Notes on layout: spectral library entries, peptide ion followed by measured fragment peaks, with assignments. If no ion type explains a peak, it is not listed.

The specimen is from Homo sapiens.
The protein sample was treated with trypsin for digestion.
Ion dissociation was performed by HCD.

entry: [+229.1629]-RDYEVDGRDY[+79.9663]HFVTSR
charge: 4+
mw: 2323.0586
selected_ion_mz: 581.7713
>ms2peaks
110.071;479 <imm. H>
112.087;117 <imm. R-NH3>
120.081;775 <imm. F>
136.075;221 <imm. Y>
158.092;188 <y(1)-NH3>
175.118;637 <y(1)>
193.639;124 <b(1)++>
216.041;104 <imm. Y(ph)>
230.170;259 <tag ion>
251.152;625 <b(2)++>
262.150;178 <y(2)>
346.171;113 <y(3)-NH3>
363.197;557 <y(3)>
373.699;121 <y(6)++>
397.204;440 <b(4)++>
407.544;112 <b(8)+++>
445.886;265 <b(9)+++>
462.266;579 <y(4)>
484.271;230 <b(2)-NH3>
495.214;150 <y(7)++>
504.252;1000 <b(6)++>
557.276;358 <precursor-H3PO4++++>
557.526;408 <precursor-H3PO4++++ 13C>
572.583;266 <b(11)+++>
572.917;370 <b(11)+++ 13C>
577.267;409 <precursor-H2O++++>
577.517;569 <precursor-NH3++++>
609.334;692 <y(5)>
621.605;171 <b(12)+++>
647.335;176 <b(3)-NH3>
659.288;573 <y(10)++>
659.815;242 <b(9)-NH3++>
668.327;170 <b(9)++>
716.802;125 <y(11)++>
746.392;115 <y(6)>
776.376;195 <b(4)-NH3>
858.371;228 <b(11)++>
989.418;104 <y(7)>
1007.500;104 <b(6)>
ID confidence: 99%